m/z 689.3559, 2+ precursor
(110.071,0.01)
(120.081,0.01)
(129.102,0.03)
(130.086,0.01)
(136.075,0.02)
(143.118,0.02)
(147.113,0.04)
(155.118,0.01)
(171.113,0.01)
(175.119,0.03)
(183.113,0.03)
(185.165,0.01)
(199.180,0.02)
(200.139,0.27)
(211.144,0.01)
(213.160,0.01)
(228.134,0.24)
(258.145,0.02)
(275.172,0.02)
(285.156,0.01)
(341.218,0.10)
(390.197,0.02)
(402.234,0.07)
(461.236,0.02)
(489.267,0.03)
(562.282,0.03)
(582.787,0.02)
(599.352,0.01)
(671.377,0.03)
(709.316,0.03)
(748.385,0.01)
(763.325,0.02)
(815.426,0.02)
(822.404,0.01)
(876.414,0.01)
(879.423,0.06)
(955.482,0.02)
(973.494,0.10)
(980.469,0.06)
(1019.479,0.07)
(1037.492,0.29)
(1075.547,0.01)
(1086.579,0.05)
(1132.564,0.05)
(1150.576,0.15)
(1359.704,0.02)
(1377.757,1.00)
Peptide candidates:
* NLIGTGIM(+15.99)TADQK | very strong
PTMs: oxidation on M8
Molecular formula: C57H100N16O21S
Monoisotopic mass: 1376.6970 Da
Precursor mass error: +0.2 ppm
Matched intensity: 55%
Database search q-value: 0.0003
Observed mass: 1376.697 Da
Matched peaks: 1037.492 [y10]; 200.139 [a2]; 228.134 [b2]; 1150.576 [y11]; 341.218 [b3]; 973.494 [y10-CH4SO]; 1019.479 [y10-H2O]; 879.423 [y8]; 980.469 [y9]; 1132.564 [y11-H2O]; 1086.579 [y11-CH4SO]; 147.113 [y1]; 709.316 [y6]; 129.102 [y1-H2O]; 562.282 [y5]; 275.172 [y2]; 258.145 [y2-NH3]; 461.236 [y4]; 390.197 [y3]; 815.426 [y8-CH4SO]; 143.118 [internal IG-CO]; 822.404 [y7]; 130.086 [y1-NH3]; 171.113 [internal IG]

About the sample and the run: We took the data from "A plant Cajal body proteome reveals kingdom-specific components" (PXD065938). The sample comes from Nicotiana benthamiana. Sample details: material: leaf nuclear fractions and isolated Cajal bodies; extract: fluorescence-activated sorted nuclei and particles, crosslink reversed; method: label-free, Orbitrap Exploris 480, top20 HCD; pooled peak list. Digestion enzyme: trypsin. The software merged each recognised isotope cluster into one peak at charge 1.